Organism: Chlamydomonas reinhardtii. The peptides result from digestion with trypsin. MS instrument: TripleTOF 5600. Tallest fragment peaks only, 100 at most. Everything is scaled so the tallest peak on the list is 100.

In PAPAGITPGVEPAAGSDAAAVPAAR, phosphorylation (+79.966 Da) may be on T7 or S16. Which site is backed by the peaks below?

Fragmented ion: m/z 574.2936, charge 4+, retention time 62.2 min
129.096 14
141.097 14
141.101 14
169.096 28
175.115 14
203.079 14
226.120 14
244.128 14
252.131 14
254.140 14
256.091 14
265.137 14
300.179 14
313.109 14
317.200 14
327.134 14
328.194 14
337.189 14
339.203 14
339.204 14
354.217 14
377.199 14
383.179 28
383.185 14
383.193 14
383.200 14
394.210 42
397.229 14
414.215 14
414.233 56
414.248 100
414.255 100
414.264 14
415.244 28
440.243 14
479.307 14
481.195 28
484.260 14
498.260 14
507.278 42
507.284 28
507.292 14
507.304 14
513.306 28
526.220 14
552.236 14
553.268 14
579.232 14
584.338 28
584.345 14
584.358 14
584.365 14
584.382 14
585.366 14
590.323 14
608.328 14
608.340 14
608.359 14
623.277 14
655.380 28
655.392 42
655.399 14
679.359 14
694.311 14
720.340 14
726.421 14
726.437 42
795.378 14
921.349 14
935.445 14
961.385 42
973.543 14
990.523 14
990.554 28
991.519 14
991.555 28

With the modification on S16 there is a fit to b7 at 608.340, y17++ at 795.378 and b11 at 990.523; with it on T7 there is not. The modification is assigned to S16: PAPAGITPGVEPAAGS[+79.9663]DAAAVPAAR.

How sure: fairly confident, 95%
Fragment annotation: 141.10 is a2, 169.10 is b2, 226.12 is int(PAG), 328.19 is y7++, 337.19 is b4, 339.20 is int(PAGI), 383.19 is int(PGVE), 394.21 is b5, 414.25 is y4, 484.26 is y11-H3PO4++, 507.29 is b6, 513.31 is y5, 584.36 is y6, 590.32 is b7-H2O, 608.34 is b7, 655.39 is y7, 726.42 is y8, 795.38 is y17++, 990.52 is b11, 991.52 is b11 iso1